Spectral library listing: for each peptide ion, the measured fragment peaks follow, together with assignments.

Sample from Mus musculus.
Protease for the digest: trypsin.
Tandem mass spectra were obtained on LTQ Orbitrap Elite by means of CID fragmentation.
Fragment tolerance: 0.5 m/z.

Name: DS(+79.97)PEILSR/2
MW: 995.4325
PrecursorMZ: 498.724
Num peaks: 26
262.07 2
282.99 1
357.81 1
375.20 4 y3
397.14 1
436.85 1
440.87 2
448.66 3
449.84 100 precursor-H3PO4²⁺
450.62 4
453.62 1
459.72 4
465.73 13
466.56 1
474.15 2
475.95 1
480.35 2
486.41 4
487.37 1
488.39 1
489.56 3 precursor-H2O²⁺
490.16 1
526.57 1
527.28 1
622.17 2 b5
714.40 2 y6
ID confidence: 98%

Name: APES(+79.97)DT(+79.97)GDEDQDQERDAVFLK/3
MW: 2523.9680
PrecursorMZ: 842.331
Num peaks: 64
553.12 2
553.94 2
557.86 1
577.41 1
663.24 3 b6-H3PO4
666.08 3
669.34 2
674.98 8 y11²⁺
675.92 2
678.32 12
709.39 1
715.21 4
732.59 4 y12²⁺
733.48 1
734.75 3
747.63 2
753.66 2
771.31 3
777.20 17
778.05 2
785.06 1
786.11 6
786.88 2
792.71 3
793.53 3
794.23 2
797.03 7 y13²⁺
798.06 5
803.89 17
804.84 3
809.79 100 precursor-H3PO4³⁺
810.44 36
811.20 3
813.19 1
813.94 2
816.74 2
817.64 8
818.67 5
819.46 3
822.80 1
824.41 1
825.33 2
830.34 3
831.17 3
883.06 10 y15²⁺
883.92 3
924.63 4 y16-H3PO4²⁺
925.47 2
973.60 3 y16²⁺
1011.04 2
1016.93 2
1065.62 3 y18-H3PO4²⁺
1066.41 2
1081.72 2
1114.45 2
1120.71 1
1121.69 3
1122.39 3
1131.10 7
1153.42 2
1165.78 2
1171.47 2
1174.70 3
1177.24 2
ID confidence: 99%

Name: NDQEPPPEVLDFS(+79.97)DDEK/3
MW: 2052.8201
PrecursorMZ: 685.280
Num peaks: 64
401.18 3
434.20 6
487.17 13 b4
488.23 4
503.64 10 b9²⁺
504.26 5
524.78 8
560.40 13 b10²⁺
574.29 5 y9²⁺
577.00 4
577.89 4
584.55 13
585.41 10
587.03 19
587.93 5
599.45 5
600.50 5
606.43 5
613.58 4
617.68 4
619.68 7
620.67 4
628.02 3
635.96 20
637.29 17
638.14 15
641.24 5
646.58 100
647.46 20
651.90 21
652.69 84 precursor-H3PO4³⁺
653.40 54
660.67 8
661.53 5
662.71 3
663.68 7
667.37 11
668.29 7
669.27 4
673.29 19 y5
674.18 5 y5+i
676.07 7
731.58 7
735.71 6
748.42 4
775.14 4
784.51 24 y13²⁺
785.38 5
787.48 4
818.59 9
819.54 4
820.36 6 y6
867.29 4
880.14 12
898.58 4
907.36 7 b8
908.31 3 b8+i
915.02 4
935.30 15 y7
936.37 5 y7+i
954.38 6
1006.42 5 b9
1007.37 4 b9+i
1048.32 3 y8
ID confidence: 99%